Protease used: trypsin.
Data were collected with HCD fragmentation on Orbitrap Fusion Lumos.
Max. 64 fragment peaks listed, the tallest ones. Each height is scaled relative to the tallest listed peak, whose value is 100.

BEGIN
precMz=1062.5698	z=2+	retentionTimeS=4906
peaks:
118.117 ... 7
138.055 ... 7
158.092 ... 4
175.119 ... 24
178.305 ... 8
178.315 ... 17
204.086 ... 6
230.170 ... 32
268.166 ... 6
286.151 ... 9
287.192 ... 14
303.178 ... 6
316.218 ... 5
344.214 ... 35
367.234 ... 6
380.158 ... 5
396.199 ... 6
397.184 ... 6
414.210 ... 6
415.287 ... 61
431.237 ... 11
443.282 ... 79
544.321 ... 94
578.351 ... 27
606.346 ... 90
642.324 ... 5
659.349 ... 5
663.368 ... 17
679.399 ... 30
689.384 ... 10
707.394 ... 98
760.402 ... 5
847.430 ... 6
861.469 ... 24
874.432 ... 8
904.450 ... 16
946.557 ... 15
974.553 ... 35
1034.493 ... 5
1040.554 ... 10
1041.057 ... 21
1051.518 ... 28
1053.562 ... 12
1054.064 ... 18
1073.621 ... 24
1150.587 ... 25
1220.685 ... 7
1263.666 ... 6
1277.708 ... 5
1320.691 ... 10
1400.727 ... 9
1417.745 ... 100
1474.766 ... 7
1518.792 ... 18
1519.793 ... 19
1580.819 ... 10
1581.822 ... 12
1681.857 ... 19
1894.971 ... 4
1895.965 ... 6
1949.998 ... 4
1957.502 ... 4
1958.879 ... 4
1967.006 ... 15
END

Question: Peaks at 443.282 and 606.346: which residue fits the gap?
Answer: With a residue mass of 163.063, tyrosine (Y) matches the gap of 163.064.

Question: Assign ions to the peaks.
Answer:
  175.119 y1 +R
  303.178 y2 +Q
  431.237 y3 +Q
  544.321 y4 +I
  659.349 y5 +D
  760.402 y6 +T
  847.430 y7 +S
  904.450 y8 +G
  1051.518 y9 +F
  1150.587 y10 +V
  1263.666 y11 +I
  1320.691 y12 +G
  1417.745 y13 +P
  1518.792 y14 +T
  1681.857 y15 +Y
  287.192 b1 +(+229.16)-G
  344.214 b2 +G
  443.282 b3 +V
  606.346 b4 +Y
  707.394 b5 +T
  861.469 b7 +PG
  974.553 b8 +I
  1073.621 b9 +V
  1220.685 b10 +F
  1277.708 b11 +G
  1580.819 b14 +STD
  158.092 y1-NH3
  286.151 y2-NH3
  414.210 y3-NH3
  642.324 y5-NH3
  1034.493 y9-NH3
  1400.727 y13-NH3
  689.384 b5-H2O
  316.218 a2
  415.287 a3
  578.351 a4
  679.399 a5
  946.557 a8
  1053.562 parent-H2O++
  1054.064 parent-NH3++
  268.166 int(PGI)
  367.234 int(PGIV)
  230.170 whole tag
  1519.793 y14 M+1
  1581.822 b14 M+1

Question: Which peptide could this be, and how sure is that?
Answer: (+229.16)-GGVYTPGIVFGSTDIQQR, 99%

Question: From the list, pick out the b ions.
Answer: b1, b2, b3, b4, b5, b7, b8, b9, b10, b11 and b14.

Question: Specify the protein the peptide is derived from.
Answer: Probable mitochondrial saccharopine dehydrogenase-like oxidoreductase At5g39410 (At5g39410, Q8LGI2), residues 419 to 436 (shared; other genes: 3).

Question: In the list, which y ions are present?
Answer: y1, y2, y3, y4, y5, y6, y7, y8, y9, y10, y11, y12, y13, y14 and y15.

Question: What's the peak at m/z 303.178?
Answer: Peak m/z 303.178 -> y2: the last 2 residues (QR), charge 1+.